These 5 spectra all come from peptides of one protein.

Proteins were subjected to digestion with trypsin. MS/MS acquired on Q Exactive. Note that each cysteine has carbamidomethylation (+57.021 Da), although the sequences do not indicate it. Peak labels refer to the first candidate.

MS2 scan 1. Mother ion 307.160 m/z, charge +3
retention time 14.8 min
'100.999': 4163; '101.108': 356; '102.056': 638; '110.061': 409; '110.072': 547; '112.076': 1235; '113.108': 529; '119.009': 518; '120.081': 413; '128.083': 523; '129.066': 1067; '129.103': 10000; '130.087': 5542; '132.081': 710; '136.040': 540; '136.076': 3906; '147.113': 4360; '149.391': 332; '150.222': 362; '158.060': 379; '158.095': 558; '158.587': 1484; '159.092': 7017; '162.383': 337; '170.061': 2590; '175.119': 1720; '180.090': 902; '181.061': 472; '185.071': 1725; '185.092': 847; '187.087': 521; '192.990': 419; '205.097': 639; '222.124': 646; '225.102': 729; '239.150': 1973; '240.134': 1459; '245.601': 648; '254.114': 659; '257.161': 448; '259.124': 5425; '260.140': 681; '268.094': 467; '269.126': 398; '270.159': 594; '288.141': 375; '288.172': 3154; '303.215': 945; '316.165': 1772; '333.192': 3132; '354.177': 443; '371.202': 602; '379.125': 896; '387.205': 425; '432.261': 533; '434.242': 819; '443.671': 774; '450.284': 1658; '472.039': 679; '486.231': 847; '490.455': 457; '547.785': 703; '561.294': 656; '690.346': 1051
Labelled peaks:
101.108  a1+
120.081  b2-H2O++
129.103  y1-H2O+
130.087  y1-NH3+
147.113  y1+
158.587  y2-NH3++
159.092  immonium W
239.150  b2-H2O+
240.134  b2-NH3+
257.161  b2+
316.165  y2-NH3+
333.192  y2+
354.177  b3-NH3+
371.202  b3+
434.242  y3+
486.231  b4+
Suggested sequence: KQNDTWK
ID confidence: 0.99

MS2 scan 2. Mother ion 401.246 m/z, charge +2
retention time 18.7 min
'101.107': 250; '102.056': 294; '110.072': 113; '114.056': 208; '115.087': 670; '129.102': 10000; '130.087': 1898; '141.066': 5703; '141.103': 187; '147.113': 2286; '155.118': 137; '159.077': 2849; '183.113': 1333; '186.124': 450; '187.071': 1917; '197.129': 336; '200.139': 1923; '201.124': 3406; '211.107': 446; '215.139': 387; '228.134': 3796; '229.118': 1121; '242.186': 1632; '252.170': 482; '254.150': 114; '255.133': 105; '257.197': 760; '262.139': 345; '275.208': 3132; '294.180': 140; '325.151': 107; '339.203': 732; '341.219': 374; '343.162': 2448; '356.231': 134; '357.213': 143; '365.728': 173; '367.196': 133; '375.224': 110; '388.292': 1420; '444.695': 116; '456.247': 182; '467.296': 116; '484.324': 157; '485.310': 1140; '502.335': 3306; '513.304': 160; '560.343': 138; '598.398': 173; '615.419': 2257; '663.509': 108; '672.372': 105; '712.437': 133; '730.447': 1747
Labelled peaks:
101.107  immonium K
129.102  y1-H2O+
130.087  y1-NH3+
147.113  y1+
159.077  a2+
187.071  b2+
257.197  y2-H2O+
275.208  y2+
341.219  internal INL
343.162  internal DIN
356.231  internal NLK
357.213  y6-NH3++
365.728  y6++
388.292  y3+
456.247  internal DINL
484.324  y4-H2O+
485.310  y4-NH3+
502.335  y4+
598.398  y5-NH3+
615.419  y5+
712.437  y6-H2O+
730.447  y6+
Suggested sequence: ADINLKK
ID confidence: 0.99

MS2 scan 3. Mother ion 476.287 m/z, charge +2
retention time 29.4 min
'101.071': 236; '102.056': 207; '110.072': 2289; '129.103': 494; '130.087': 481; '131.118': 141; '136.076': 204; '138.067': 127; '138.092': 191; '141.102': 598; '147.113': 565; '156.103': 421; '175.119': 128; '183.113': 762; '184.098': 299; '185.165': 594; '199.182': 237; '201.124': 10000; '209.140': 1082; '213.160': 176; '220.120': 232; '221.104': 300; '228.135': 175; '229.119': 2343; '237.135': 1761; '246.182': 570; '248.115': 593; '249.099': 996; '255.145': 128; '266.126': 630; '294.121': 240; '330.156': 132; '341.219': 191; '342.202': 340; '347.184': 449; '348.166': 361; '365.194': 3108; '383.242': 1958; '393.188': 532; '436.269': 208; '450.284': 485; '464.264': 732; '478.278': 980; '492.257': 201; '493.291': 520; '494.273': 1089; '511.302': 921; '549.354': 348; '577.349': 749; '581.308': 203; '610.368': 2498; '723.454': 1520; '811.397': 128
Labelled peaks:
101.071  immonium Q
110.072  immonium H
129.103  y1-H2O+
130.087  y1-NH3+
147.113  y1+
185.165  internal IV-CO
201.124  a2+
209.140  internal HV-CO
213.160  internal IV
228.135  internal VQ
229.119  b2+
237.135  internal HV
246.182  y2+
266.126  internal QH
341.219  internal IVQ
342.202  b3+
365.194  internal VQH
383.242  y3+
464.264  internal VQHV
478.278  internal IVQH
493.291  y4-H2O+
494.273  y4-NH3+
511.302  y4+
610.368  y5+
723.454  y6+
Suggested sequence: DLIVQHVK
ID confidence: 0.99

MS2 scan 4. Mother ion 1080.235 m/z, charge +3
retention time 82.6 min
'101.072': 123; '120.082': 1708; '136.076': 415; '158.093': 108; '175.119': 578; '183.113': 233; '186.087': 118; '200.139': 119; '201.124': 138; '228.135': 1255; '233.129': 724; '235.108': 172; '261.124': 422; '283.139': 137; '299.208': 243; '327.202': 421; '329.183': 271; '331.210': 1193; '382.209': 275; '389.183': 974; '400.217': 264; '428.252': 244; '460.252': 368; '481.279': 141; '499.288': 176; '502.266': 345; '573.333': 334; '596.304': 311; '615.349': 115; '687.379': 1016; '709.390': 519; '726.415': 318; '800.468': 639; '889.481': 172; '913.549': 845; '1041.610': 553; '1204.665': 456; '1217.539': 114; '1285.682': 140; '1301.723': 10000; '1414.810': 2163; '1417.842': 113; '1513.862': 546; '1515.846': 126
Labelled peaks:
101.072  a2+
120.082  immonium F
136.076  immonium Y
158.093  y1-NH3+
175.119  y1+
183.113  internal VT-H2O
186.087  internal AN
200.139  a3+
201.124  internal VT
228.135  b3+
233.129  internal PY-CO
235.108  internal SF
261.124  internal PY
299.208  a4+
327.202  b4+
331.210  y3+
389.183  internal PYQ
400.217  internal TANI
428.252  b5+
460.252  y4+
481.279  b6-H2O+
499.288  b6+
502.266  internal LPYQ
573.333  y5+
596.304  b7-NH3+
615.349  internal PYQLL
687.379  y6+
709.390  b8-NH3+
726.415  b8+
800.468  y7+
889.481  b9+
913.549  y8+
1041.610  y9+
1204.665  y10+
1301.723  y11+
1414.810  y12+
Suggested sequence: GAVVTANIYNTADNSSFVLPYQLLNIEGVR
ID confidence: 0.99

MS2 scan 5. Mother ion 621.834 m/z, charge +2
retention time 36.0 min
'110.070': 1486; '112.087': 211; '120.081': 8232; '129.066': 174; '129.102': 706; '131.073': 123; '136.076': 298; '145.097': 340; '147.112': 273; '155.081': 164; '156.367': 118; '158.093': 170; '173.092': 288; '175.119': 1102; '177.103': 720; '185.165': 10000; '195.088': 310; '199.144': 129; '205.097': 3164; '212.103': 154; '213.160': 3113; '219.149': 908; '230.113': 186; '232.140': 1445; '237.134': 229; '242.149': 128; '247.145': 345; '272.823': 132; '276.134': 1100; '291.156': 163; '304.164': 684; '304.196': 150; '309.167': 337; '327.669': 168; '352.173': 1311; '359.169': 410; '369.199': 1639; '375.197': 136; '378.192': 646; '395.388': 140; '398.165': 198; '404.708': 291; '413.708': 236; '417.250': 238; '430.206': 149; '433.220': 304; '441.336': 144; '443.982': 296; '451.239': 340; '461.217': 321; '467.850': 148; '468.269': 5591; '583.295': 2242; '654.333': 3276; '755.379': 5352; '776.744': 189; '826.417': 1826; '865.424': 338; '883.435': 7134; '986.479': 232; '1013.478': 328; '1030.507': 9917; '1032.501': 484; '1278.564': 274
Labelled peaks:
110.070  immonium H
112.087  immonium R-NH3
120.081  immonium F
129.066  internal GA
145.097  internal AT-CO
155.081  internal AT-H2O
158.093  y1-NH3+
173.092  internal AT
175.119  y1+
177.103  internal FG-CO
185.165  a2+
195.088  internal HG
205.097  internal FG
212.103  internal GAT-H2O
213.160  b2+
219.149  internal VF-CO
230.113  internal GAT
232.140  y2+
237.134  internal VH
247.145  internal VF
276.134  internal FGA
304.164  internal VFG
327.669  y6++
352.173  y3-NH3+
369.199  y3+
378.192  y7++
404.708  y8-H2O++
413.708  y8++
417.250  b4+
433.220  y9-H2O++
451.239  y4-NH3+
468.269  y4+
583.295  y5+
654.333  y6+
755.379  y7+
826.417  y8+
865.424  y9-H2O+
883.435  y9+
1013.478  y10-NH3+
1030.507  y10+
Suggested sequence: LVFGATADVHGR
ID confidence: 0.99

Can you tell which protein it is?
5'-nucleotidase, C-terminal domain protein (Modular protein) (FUT82_02800, A0A0B7GW18, Treponema phagedenis).

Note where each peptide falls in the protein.
LVFGATADVHGR (65-76), GAVVTANIYNTADNSSFVLPYQLLNIEGVR (170-199), KQNDTWK (320-326), ADINLKK (422-428), DLIVQHVK (563-570).

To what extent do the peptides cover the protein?
The coverage comes to 64 of 629 residues, or 10%.